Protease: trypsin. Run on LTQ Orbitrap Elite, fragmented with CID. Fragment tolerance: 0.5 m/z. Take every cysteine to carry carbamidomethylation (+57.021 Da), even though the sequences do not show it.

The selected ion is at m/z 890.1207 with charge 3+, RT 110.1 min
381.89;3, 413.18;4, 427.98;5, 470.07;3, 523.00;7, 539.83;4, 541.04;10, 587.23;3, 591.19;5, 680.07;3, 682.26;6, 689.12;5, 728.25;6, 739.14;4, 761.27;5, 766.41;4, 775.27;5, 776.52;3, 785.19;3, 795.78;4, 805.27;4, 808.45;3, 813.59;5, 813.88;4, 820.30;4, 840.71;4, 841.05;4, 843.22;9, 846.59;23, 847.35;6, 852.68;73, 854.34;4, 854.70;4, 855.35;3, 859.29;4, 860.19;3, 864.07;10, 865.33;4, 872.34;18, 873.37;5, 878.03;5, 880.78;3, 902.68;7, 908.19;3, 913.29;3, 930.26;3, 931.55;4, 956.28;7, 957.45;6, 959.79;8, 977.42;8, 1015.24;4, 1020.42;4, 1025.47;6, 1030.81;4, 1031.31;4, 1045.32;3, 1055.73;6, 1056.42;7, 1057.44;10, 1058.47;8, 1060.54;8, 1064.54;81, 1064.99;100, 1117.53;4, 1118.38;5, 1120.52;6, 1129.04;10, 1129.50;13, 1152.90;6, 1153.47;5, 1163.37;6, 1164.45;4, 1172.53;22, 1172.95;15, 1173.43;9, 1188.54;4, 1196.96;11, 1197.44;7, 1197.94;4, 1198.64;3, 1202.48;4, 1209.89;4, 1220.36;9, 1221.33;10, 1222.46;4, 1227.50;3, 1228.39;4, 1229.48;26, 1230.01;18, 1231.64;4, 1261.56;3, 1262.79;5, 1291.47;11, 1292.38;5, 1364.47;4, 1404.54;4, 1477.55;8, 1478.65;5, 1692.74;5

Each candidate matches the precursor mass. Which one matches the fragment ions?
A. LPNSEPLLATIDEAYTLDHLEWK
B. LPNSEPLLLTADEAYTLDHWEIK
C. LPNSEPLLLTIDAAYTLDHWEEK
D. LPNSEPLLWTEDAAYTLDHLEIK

Final answer: C, LPNSEPLLLTIDAAYTLDHWEEK.

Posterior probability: 0.99
Explained peaks: b(5) at 541.04, y(4) at 591.19, y(5) at 728.25, y(13)++ at 795.78, y(6) at 843.22, y(14)++ or y(22)-H2O+++ at 846.59, y(22)+++ at 852.68, y(7) at 956.28, y(7) 13C at 957.45, y(16)++ at 959.79, b(9) at 977.42, y(8) at 1057.44, y(8) 13C at 1058.47, y(18)++ at 1064.99, y(19)++ at 1129.50, y(20)++ at 1172.53, b(21)++ at 1196.96, y(9) at 1220.36, y(21)++ at 1229.48, b(22)++ at 1261.56, y(10) at 1291.47, y(10) 13C at 1292.38, y(12) at 1477.55, y(12) 13C at 1478.65